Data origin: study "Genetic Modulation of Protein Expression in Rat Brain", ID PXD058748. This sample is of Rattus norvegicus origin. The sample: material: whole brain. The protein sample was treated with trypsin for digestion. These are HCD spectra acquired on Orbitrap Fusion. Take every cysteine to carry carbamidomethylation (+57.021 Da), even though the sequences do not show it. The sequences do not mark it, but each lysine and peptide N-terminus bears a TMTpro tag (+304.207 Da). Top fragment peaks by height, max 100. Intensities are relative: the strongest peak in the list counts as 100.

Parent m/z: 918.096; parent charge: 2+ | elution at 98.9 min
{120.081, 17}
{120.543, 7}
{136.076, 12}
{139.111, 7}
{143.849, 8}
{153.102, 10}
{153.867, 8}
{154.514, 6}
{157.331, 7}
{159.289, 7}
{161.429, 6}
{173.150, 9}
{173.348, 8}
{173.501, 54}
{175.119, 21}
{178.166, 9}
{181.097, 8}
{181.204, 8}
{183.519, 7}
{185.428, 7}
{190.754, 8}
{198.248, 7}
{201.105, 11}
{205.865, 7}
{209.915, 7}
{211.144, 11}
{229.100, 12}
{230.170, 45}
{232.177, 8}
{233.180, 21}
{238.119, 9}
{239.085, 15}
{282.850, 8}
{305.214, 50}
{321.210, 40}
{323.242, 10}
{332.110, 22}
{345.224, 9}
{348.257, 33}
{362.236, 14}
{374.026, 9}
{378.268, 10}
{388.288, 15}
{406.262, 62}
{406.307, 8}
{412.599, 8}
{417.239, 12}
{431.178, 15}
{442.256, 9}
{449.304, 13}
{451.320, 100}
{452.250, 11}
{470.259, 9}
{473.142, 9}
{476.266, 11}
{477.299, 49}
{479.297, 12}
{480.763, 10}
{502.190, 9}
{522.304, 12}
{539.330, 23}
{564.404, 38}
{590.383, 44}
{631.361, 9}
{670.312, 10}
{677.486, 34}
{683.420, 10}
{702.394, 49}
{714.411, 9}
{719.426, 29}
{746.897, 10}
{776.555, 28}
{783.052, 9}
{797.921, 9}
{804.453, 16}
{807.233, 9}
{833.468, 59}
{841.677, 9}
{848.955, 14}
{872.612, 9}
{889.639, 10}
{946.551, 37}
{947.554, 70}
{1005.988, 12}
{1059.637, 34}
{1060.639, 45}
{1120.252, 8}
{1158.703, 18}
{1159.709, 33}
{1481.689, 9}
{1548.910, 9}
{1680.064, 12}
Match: TALENLIVLLK, 0.99
Modifications: only the fixed ones
Elemental formula: C73[13C]14H153N15[15N]4O22
Backbone bonds with an ion: 10 of 10
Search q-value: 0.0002
Source protein: E3 ubiquitin-protein ligase (Hectd1, D3ZLS5)
Location: 891-901
Taxon: Rattus norvegicus
Residues whose order the peaks leave open: none
Matched peaks: y1 at 451.320, y2 at 564.404, y3 at 677.486, y4 at 776.555, y5 at 889.639, b1 at 406.262, b2 at 477.299, b3 at 590.383, b4 at 719.426, b5 at 833.468, b6 at 946.551, b7 at 1059.637, b8 at 1158.703, y5-NH3 at 872.612, a1 at 378.268, a2 at 449.304, internal LENL at 470.259, cleaved tag at 305.214, b7 iso1 at 1060.639